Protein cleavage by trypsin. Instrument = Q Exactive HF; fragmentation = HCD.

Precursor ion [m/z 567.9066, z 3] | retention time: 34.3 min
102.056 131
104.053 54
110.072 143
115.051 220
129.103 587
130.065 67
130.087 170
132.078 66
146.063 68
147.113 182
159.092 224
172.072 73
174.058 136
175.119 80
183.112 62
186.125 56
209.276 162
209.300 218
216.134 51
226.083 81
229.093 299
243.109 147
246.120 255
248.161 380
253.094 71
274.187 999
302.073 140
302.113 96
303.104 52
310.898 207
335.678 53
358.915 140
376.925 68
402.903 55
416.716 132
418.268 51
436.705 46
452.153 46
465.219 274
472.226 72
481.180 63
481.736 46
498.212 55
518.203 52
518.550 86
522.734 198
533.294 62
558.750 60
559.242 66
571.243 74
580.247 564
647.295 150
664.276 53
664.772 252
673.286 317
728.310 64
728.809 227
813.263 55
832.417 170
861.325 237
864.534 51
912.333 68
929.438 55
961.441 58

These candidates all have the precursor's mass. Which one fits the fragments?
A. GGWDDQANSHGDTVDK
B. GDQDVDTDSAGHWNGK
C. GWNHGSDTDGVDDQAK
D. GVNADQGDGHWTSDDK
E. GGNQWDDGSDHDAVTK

Candidate E. How many b and y ions does each candidate match? 2 for A, 1 for B, 1 for C, 1 for D and 13 for E.

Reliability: 0.99
Peak annotations:
147.11 y1+ +K
248.16 y2+ +T
418.27 y4+ +AV
533.29 y5+ +D
335.68 y6++ +H
436.71 y8++ +SD
929.44 y9+ +G
465.22 y9++
522.73 y10++ +D
580.25 y11++ +D
673.29 y12++ +W
115.05 b2+ +GG
229.09 b3+ +N
129.10 y1-H2O+
130.09 y1-NH3+
571.24 y11-H2O++
664.28 y12-H2O++
664.77 y12-NH3++
728.31 y13-H2O++
728.81 y13-NH3++
172.07 internal-GN
243.11 internal-NQ
253.09 internal-DH
302.11 internal-WD
110.07 imm H
159.09 imm W